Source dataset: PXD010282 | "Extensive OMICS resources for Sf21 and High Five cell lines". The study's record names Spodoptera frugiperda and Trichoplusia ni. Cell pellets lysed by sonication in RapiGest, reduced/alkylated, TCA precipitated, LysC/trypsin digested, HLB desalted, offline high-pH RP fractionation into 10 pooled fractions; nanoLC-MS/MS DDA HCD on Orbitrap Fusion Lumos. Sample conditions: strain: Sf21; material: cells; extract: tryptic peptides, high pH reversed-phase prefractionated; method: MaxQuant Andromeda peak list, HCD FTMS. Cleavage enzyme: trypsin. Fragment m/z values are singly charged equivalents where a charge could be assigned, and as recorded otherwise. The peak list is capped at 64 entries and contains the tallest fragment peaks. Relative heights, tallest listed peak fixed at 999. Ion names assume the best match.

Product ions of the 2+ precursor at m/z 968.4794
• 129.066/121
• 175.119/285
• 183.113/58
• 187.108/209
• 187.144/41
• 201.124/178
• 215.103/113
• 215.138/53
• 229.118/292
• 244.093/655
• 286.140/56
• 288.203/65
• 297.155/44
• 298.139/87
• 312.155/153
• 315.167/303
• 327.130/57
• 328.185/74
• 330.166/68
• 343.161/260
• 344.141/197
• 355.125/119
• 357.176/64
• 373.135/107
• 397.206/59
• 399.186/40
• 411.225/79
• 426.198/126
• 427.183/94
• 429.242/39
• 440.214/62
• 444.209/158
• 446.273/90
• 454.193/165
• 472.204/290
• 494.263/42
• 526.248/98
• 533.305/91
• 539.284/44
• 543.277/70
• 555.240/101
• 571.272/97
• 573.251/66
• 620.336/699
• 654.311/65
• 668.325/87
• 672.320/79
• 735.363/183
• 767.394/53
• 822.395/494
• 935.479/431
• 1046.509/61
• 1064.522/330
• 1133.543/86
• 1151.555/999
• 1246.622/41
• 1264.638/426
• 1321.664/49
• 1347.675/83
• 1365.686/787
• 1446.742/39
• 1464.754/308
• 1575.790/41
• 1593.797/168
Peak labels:
- y_1, 175.12
- y_2, 288.20
- y_4, 446.27
- y_5, 533.31
- y_6, 620.34
- y_7, 735.36
- y_8, 822.40
- y_9, 935.48
- y_10, 1064.52
- y_11, 1151.56
- y_12, 1264.64
- y_13, 1365.69
- y_14, 1464.75
- y_15, 1593.80
- b_2, 129.07
- b_3, 244.09
- b_4, 343.16
- b_5, 472.20
- b_6, 571.27
- b_7, 672.32
- y_4-NH3, 429.24
- y_10-H2O, 1046.51
- y_11-H2O, 1133.54
- y_12-H2O, 1246.62
- y_13-H2O, 1347.68
- y_14-H2O, 1446.74
- y_15-H2O, 1575.79
- b_5-H2O, 454.19
- b_7-H2O, 654.31
- b_8-H2O, 767.39
- a_4, 315.17
- a_5, 444.21
- a_6, 543.28
- internal VT-H2O, 183.11
- internal DV-CO, 187.11
- internal TL-CO, 187.14
- internal VT, 201.12
- internal DV, 215.10
- internal TL, 215.14
- internal VE, 229.12
- internal ADV, 286.14
- internal EVT-H2O, 312.16
- internal VEV, 328.19
- internal EVT, 330.17
Best hit: GADVEVTLSEISDSSGTIR - high
Modified residues: none; Chemical formula: C79H134N22O34; Calculated mass: 1934.9433 Da; Mass error: +0.5 ppm; Intensity explained: 85%; Neutral mass: 1934.944 Da